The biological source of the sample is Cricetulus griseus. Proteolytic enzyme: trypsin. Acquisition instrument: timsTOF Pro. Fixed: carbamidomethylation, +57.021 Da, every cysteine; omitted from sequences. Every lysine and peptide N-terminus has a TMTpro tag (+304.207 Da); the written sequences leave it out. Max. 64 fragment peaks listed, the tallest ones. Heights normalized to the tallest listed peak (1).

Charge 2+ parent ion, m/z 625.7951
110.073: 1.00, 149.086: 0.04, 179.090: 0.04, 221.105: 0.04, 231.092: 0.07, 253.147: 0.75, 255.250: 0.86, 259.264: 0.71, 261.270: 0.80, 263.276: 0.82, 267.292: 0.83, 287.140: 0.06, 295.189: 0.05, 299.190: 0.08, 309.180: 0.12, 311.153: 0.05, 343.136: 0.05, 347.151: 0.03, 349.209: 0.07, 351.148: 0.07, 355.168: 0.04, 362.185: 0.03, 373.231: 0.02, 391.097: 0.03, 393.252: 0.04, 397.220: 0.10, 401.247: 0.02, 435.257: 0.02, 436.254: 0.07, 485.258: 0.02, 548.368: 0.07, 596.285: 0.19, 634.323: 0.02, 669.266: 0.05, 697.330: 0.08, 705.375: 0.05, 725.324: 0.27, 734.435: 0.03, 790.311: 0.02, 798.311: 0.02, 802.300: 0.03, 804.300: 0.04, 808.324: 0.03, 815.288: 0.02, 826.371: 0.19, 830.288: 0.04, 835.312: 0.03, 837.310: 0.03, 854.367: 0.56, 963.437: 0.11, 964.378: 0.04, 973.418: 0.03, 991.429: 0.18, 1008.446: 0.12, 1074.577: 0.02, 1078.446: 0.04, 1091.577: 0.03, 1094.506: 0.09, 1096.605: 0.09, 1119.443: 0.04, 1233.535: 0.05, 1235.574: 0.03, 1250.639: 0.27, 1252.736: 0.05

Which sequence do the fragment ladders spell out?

Since the precursor at m/z 625.7951 has charge 2+, its neutral mass is 1249.576 Da.

The b ions, taken from the N-terminus, build up from a proton (1.007):
b1 436.254: +435.247 = M with the terminal +304.21
b2 596.285: +160.031 = C(+57.02)
b3 725.324: +129.039 = E
b4 854.367: +129.043 = E
b5 991.429: +137.062 = H
What remains between the final b ion and the whole peptide (MH+, less water)? 241.14 = a gap that fits L/I + Q (order open)

The steps fix MCEEH[gap 241.14], where a mass stands for residues that they leave open.

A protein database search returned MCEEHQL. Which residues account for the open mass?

QL weighs 241.143, for the gap of 241.14.
Its calculated mass is 1249.576 Da, and the precursor gives 1249.576.

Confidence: 0.90
Annotation: 397.220 (y3); 436.254 (b1); 596.285 (b2); 725.324 (b3); 854.367 (b4); 991.429 (b5); 798.311 (y6-NH3); 973.418 (b5-H2O); 697.330 (a3); 826.371 (a4); 963.437 (a5); 110.073 (imm(H))